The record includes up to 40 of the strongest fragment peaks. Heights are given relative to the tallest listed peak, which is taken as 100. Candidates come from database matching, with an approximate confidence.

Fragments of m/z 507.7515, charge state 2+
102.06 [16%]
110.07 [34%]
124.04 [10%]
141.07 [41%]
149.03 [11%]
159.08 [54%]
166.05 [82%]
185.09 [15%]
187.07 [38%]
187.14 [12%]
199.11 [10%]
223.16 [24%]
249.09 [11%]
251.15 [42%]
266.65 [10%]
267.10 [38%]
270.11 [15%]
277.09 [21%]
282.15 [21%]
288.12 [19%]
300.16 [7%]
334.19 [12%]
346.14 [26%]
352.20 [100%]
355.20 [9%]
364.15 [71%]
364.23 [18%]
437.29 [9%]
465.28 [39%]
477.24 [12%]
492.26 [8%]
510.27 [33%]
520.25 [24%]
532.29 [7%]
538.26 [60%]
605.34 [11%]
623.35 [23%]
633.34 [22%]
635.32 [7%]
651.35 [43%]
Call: GETIHIPTM(+15.99)
Reliability: confident, 99%
Modified residues: oxidation on M9; Theoretical neutral mass: 1013.4852 Da; Share of listed intensity explained: 82%; Bond coverage: 6 of 8; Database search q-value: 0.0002; Protein: Branched-chain-amino-acid aminotransferase, cytosolic (BCAT1, P54687); Organism: Homo sapiens; Neutral mass: 1013.488 Da
Interpreted peaks:
E immonium 102.06
H immonium 110.07
a2 159.08
y1 166.05
b2 187.07
int PT 199.11
int IH-CO 223.16
y2-H2O 249.09
int IH 251.15
y2 267.10
b3-H2O 270.11
b3 288.12
y3-CH4SO 300.16
int TIH-H2O 334.19
y3-H2O 346.14
int TIH 352.20
y3 364.15
int IHI 364.23
int TIHI 465.28
y4 477.24
a5 510.27
b5-H2O 520.25
b5 538.26
a6 623.35
b6-H2O 633.34
b6 651.35

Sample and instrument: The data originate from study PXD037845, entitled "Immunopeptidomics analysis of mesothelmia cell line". The sample under study is from Homo sapiens. No protease was used to prepare these peptides. Acquisition was done on Orbitrap Fusion.